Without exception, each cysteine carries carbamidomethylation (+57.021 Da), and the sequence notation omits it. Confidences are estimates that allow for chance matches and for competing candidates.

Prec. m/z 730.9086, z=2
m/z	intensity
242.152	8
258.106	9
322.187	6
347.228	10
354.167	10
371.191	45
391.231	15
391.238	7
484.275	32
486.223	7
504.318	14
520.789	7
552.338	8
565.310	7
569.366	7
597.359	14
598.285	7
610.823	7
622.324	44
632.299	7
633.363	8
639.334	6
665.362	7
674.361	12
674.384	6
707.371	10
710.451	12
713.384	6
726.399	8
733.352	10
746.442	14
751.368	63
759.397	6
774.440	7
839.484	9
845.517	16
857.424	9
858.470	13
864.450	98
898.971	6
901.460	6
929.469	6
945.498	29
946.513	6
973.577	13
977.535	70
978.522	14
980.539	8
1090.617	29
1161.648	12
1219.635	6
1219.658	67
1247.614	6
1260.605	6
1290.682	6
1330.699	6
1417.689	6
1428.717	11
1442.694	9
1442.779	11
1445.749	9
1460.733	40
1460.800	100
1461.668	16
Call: IQELLLEGSMLSK
How sure: 99%
Modified residues: none
Calculated mass: 1459.7956 Da
Mass error: +4.8 ppm
Protein: fumarylacetoacetase (fahA, A0A3M7LA29)
Neutral mass: 1459.803 Da
Ion assignments: precursor 1460.80; y8 864.45; y9 977.54; y11 1219.66; y7 751.37; b3 371.19; y6 622.32; b4 484.28; y10 1090.62; b5 597.36; b6 710.45; y12++ 674.36; y3 347.23; y7-H2O 733.35; b3-NH3 354.17; internal-QE 258.11; b7 839.48; b2 242.15; y12-H2O++ 665.36; y5 565.31; a5 569.37; y12-NH3 1330.70

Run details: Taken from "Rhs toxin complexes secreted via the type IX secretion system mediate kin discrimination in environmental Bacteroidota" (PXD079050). The sample originates from Chryseobacterium nematophagum. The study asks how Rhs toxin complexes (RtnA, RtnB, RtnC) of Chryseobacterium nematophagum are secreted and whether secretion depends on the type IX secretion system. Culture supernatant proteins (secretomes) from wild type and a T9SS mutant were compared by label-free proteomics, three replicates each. Experimental condition: material: culture supernatant (secreted proteins); time: overnight culture; extract: TCA precipitation. Enzyme used for proteolysis: trypsin. The spectra were recorded on timsTOF HT.